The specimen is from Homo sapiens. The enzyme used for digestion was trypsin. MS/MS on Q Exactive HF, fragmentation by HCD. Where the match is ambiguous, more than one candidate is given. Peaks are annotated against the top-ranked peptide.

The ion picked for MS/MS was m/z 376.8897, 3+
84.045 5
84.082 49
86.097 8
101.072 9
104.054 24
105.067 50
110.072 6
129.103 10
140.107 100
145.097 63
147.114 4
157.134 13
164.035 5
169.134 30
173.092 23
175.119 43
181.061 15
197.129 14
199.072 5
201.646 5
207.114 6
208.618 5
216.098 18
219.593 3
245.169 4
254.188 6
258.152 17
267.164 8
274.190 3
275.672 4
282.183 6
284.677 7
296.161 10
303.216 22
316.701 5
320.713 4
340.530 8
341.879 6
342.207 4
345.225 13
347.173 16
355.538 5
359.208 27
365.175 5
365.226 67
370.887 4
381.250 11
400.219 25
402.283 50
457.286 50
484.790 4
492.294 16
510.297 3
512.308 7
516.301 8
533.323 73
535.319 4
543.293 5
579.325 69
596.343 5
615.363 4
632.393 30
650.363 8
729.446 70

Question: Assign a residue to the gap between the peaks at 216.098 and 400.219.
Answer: Measured gap 184.121 versus residue mass 184.121: a match to lysine (K) with propionylation.

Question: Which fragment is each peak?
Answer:
y1+ +R 175.12
y2+ +K 303.22
y3+ +V 402.28
y3++ 201.65
y4+ +M 533.32
y4++ 267.16
y5+ +V 632.39
y5++ 316.70
y6+ +P 729.45
y6++ 365.23
y7++ +K[Propionyl] 457.29
b2+ +SQ 216.10
b3+ +K[Propionyl] 400.22
b5+ +PV 596.34
y4-NH3+ 516.30
y5-NH3+ 615.36
b2-NH3+ 199.07
p-H2O+++ 370.89
int. PV-CO 169.13
int. PV 197.13
int. K[Propionyl]P-CO 254.19
int. K[Propionyl]P 282.18
int. K[Propionyl]PV 381.25
immonium Q-NH3 84.05
immonium K-NH3 84.08
immonium Q 101.07
immonium M 104.05

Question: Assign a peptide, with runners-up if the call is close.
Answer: SQK[Propionyl]PVMVKR, probable